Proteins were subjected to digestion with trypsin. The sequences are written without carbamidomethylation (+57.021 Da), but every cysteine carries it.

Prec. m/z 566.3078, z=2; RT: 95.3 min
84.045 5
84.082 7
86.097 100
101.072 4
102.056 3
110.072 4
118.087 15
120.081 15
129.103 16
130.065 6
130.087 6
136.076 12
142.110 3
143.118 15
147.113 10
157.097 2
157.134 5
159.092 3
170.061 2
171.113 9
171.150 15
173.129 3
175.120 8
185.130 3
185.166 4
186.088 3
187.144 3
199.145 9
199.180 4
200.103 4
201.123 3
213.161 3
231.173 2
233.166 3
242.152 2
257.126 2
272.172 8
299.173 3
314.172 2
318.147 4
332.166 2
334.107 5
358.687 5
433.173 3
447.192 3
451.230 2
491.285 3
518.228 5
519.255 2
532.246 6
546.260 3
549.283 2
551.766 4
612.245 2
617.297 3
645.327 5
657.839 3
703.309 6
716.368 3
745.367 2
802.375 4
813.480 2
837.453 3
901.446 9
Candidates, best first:
  VVDAM[Oxidation]IAQGIV 99%
Mods: oxidation on M5
Calculated mass: 1130.6005 Da
Precursor error: +0.4 ppm
Order not fixed by the main ion series: A4-M5, Q8-G9
Fragment ions: 118.087 (y1) | 231.173 (y2) | 199.145 (b2) | 314.172 (b3) | 532.246 (b5) | 645.327 (b6) | 716.368 (b7) | 901.446 (b9) | 213.161 (y2-H2O) | 837.453 (b9-CH4SO) | 171.150 (a2) | 143.118 (internal GI-CO) | 157.134 (internal IA-CO) | 171.113 (internal GI) | 185.130 (internal IA) | 186.088 (internal QG) | 200.103 (internal AQ) | 257.126 (internal AQG) | 299.173 (internal QGI) | 332.166 (internal AM[Oxidation]I) | 334.107 (internal DAM[Oxidation]) | 447.192 (internal DAM[Oxidation]I) | 84.045 (imm Q-NH3) | 86.097 (imm L/I) | 101.072 (imm Q)